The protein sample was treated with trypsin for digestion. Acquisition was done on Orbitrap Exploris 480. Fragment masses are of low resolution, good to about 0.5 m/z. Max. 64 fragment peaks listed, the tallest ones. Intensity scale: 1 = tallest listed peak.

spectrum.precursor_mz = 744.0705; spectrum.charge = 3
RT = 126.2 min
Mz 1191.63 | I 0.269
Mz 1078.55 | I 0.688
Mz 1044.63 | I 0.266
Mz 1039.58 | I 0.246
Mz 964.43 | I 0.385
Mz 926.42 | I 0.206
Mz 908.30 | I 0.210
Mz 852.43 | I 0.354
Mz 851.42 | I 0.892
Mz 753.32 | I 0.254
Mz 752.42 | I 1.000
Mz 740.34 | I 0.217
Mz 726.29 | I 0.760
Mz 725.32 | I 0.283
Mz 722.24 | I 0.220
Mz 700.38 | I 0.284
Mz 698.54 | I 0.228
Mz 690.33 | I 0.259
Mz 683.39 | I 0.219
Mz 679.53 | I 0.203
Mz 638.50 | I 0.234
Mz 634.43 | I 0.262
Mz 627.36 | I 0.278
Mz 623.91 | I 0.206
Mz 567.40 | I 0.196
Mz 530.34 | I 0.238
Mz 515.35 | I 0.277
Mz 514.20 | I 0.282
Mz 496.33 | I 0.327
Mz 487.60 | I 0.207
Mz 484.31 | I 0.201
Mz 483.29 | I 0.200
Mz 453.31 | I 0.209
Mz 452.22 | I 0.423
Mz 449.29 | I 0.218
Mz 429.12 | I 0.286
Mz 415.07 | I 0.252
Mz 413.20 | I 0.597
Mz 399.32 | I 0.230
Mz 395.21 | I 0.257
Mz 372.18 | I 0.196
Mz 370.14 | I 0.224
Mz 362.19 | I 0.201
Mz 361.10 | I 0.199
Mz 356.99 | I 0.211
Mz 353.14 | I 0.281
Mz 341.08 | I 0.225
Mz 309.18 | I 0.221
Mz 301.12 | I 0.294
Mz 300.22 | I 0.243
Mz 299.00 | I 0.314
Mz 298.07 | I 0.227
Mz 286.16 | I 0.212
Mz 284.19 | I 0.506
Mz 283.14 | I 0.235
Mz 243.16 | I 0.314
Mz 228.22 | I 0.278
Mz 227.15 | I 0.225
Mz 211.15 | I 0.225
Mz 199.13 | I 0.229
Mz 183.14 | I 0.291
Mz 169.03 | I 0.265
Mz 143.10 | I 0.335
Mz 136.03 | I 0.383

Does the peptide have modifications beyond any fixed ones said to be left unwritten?
No reportable modification.

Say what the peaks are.
452.22 y4
567.40 y5
752.42 y7
851.42 y8
964.43 y9
1078.55 y10
1191.63 y11
284.19 b3
413.20 b4
926.42 b9
1039.58 b10
690.33 b13^2
395.21 b4-H2O
143.10 a2
753.32 y7 M+1
852.43 y8 M+1

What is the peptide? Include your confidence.
GIIEPISDTIINLVNADFSAK [0.99]

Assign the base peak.
m/z 752.42 is y7: the last 7 residues (NADFSAK), charge 1+.

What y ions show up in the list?
y4, y5, y7, y8, y9, y10 and y11.

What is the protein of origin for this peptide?
D-3-phosphoglycerate dehydrogenase (LOC101266918, A0A3Q7FY03), residues 461 to 481.

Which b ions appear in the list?
b3, b4, b9, b10 and b13.